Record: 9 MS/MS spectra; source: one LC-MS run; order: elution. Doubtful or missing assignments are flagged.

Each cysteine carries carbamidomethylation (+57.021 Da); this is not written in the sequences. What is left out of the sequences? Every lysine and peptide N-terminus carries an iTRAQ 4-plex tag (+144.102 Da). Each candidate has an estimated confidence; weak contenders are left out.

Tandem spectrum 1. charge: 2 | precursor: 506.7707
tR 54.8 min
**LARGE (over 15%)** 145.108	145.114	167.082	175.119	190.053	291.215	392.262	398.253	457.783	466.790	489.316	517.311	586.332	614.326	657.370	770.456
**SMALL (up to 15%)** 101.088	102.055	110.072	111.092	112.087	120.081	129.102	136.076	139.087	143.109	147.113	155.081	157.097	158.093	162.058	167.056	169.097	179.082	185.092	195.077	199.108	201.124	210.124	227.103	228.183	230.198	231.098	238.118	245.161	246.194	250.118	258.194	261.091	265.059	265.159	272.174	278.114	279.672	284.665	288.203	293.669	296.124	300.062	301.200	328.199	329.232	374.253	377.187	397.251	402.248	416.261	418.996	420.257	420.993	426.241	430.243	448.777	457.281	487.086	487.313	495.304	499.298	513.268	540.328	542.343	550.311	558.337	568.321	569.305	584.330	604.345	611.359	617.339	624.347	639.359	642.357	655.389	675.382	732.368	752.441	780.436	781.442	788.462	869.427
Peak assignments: 175.119 (y1), 288.203 (y2), 416.261 (y3), 517.311 (y4), 258.194 (b1), 158.093 (y1-NH3), 657.370 (y6-H3PO4), 398.253 (b3-H3PO4), 499.298 (b4-H3PO4), 230.198 (a1), 457.783 (precursor-H3PO4++), 112.087 (immonium R-NH3), 145.108 (tag ion)
Leading candidate: LS(ph)ATQLR (prob. 60%); LAS(ph)TQLR (prob. 10%); none of these (prob. 30%)
The peaks leave doubt about the order of one residue pair.

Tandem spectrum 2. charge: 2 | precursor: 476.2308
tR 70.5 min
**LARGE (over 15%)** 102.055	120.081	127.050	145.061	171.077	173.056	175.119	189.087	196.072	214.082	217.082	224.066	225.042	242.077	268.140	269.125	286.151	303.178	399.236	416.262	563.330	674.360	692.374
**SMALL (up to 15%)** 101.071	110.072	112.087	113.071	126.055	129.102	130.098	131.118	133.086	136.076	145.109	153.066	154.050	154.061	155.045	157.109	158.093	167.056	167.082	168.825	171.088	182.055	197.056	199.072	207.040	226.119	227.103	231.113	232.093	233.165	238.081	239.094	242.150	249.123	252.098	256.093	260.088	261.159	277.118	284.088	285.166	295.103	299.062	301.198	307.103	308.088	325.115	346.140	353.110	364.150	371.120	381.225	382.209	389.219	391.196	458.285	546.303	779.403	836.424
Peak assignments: none made
Leading candidate: unassigned

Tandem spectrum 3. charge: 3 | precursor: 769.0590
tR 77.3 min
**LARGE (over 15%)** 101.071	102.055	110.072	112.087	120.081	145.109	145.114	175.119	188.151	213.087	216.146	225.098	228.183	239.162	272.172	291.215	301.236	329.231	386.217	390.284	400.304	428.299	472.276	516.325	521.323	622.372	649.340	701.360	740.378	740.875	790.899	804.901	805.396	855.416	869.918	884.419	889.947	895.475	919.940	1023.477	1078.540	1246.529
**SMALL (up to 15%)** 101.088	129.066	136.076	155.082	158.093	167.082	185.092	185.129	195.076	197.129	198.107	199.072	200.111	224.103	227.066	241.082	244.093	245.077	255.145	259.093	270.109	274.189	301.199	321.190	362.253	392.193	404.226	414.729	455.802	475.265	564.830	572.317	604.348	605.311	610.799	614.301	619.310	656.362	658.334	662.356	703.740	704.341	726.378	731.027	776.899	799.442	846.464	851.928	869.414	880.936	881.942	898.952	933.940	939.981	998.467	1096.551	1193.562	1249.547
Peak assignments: 175.119 (y1), 158.093 (y1-NH3), 1023.477 (y17-NH3++), 619.310 (b10-H3PO4++), 101.071 (immonium Q), 102.055 (immonium E), 112.087 (immonium R-NH3), 145.109 (tag ion)
Leading candidate: PT(ph)RISQPEDSRQPSNVIR isolated at M+1 (prob. 35%); none of these (prob. 65%)

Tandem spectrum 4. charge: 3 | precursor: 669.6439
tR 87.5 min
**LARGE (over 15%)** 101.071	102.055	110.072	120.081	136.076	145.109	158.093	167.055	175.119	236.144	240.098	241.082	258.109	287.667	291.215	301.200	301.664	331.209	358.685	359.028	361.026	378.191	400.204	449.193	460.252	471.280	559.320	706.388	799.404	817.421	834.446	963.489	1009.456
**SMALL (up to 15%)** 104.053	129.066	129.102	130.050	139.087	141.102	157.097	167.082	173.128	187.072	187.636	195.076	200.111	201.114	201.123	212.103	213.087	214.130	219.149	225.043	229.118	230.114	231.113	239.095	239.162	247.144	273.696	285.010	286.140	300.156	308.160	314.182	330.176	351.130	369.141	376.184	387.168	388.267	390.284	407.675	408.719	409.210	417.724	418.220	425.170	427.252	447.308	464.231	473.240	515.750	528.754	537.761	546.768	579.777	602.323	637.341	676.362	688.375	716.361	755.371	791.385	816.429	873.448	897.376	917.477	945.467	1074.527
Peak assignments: 175.119 (y1), 158.093 (y1-NH3), 104.053 (immonium M), 145.109 (tag ion)
Leading candidate: TDSMSSTASSTSNRSSTR (prob. 30%); none of these (prob. 70%)

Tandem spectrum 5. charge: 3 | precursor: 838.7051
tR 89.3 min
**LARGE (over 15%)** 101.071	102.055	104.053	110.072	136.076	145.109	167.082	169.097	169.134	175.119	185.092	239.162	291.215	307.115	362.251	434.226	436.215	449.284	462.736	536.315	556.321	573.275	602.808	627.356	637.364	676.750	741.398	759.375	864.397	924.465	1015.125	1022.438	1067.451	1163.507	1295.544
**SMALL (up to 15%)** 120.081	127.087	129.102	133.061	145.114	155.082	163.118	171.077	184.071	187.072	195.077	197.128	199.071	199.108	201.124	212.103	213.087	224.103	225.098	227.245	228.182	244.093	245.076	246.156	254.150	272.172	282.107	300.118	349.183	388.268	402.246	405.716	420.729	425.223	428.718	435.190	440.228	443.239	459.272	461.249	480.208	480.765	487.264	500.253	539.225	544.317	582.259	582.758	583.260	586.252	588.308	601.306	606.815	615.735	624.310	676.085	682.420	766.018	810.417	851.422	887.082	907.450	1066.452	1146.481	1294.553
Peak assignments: none made
Leading candidate: none found

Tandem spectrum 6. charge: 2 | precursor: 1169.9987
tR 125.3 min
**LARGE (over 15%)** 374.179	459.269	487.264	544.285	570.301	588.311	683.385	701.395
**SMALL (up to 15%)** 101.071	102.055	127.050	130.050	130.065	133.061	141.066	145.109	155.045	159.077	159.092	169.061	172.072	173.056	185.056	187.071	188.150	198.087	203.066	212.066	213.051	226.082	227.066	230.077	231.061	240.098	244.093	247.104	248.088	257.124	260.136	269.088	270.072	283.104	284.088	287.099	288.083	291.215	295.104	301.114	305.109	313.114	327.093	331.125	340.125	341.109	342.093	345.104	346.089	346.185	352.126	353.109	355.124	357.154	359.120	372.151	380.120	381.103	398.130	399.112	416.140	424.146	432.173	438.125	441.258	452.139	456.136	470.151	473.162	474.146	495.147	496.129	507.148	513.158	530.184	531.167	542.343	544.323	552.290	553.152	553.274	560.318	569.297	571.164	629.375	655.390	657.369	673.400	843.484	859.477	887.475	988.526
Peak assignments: 133.061 (y1), 247.104 (y2), 260.136 (b1), 374.179 (b2), 487.264 (b3), 588.311 (b4), 701.395 (b5), 887.475 (b6), 988.526 (b7), 230.077 (y2-NH3), 287.099 (y3-NH3), 416.140 (y4-NH3), 473.162 (y5-NH3), 530.184 (y6-NH3), 357.154 (b2-NH3), 570.301 (b4-H2O), 683.385 (b5-H2O), 346.185 (a2), 459.269 (a3), 560.318 (a4), 673.400 (a5), 859.477 (a6), 159.077 (GE-CO internal), 169.061 (GE-H2O internal), 172.072 (GN internal), 173.056 (DG internal), 185.056 (SD-H2O internal), 187.071 (GE internal), 203.066 (SD internal), 231.061 (DD internal), 244.093 (DQ internal), 257.124 (QQ internal), 283.104 (EGN-H2O internal), 288.083 (DDG internal), 301.114 (EGN internal), 313.114 (SDQ-H2O internal), 331.125 (SDQ internal), 345.104 (DDGG internal), 346.089 (DDD internal), 359.120 (QDD internal), 372.151 (DQQ internal), 432.173 (TSDQ internal), 474.146 (QDDD internal), 101.071 (immonium Q), 102.055 (immonium E), 159.092 (immonium W), 145.109 (tag ion)
Leading candidate: DNLTLWTSDQQDDDGGEGNN isolated at M+1 (prob. 90%)
PTMs: only the fixed ones; Chemical formula: C91[13C]3H140N27[15N]O42; Monoisotopic mass: 2336.9751 Da

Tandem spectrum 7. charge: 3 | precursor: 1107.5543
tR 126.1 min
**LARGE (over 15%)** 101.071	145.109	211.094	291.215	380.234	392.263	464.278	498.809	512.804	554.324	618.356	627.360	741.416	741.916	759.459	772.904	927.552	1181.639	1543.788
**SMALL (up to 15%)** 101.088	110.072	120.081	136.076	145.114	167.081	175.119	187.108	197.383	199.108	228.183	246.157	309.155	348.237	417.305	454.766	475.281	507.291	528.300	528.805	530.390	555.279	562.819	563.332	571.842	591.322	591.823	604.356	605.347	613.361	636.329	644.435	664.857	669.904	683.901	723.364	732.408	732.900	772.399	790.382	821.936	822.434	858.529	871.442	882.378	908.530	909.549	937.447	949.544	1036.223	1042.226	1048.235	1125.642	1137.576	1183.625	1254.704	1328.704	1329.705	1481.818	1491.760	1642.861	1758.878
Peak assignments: none made
Leading candidate: unassigned

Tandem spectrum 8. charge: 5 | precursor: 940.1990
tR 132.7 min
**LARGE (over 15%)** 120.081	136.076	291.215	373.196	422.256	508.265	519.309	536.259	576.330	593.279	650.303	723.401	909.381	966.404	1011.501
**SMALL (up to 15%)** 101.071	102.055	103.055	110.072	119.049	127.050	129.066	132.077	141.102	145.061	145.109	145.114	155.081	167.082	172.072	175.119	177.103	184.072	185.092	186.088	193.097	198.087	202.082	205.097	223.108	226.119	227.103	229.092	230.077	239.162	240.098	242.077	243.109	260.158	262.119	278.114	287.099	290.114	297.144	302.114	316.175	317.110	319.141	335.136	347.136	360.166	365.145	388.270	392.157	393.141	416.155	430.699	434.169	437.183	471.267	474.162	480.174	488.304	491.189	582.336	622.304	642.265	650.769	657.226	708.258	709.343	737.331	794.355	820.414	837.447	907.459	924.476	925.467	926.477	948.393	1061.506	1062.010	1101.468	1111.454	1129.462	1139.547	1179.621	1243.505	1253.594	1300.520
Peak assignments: none made
Leading candidate: unknown

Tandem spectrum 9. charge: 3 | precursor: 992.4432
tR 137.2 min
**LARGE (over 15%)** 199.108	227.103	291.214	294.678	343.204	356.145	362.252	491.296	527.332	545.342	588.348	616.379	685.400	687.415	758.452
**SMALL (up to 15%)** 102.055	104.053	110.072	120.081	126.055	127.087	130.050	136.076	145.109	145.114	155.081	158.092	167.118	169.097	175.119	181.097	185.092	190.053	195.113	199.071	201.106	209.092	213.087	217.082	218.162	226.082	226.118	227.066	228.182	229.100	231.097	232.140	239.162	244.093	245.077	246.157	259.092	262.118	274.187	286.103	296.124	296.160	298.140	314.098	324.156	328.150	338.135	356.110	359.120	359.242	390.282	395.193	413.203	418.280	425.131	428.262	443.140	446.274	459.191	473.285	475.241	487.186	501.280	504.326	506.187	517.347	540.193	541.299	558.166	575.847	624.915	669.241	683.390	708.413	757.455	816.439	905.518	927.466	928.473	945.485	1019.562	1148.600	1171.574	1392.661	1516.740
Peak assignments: none made
Leading candidate: not identified

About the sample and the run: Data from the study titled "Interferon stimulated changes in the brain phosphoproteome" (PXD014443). The sample was obtained from Mus musculus. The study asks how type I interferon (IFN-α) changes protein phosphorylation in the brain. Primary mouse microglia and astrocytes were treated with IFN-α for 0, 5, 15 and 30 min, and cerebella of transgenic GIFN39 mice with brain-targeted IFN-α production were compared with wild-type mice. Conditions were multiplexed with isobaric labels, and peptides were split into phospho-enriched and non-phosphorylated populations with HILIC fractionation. Cleavage enzyme: trypsin. The spectra were recorded on Q Exactive.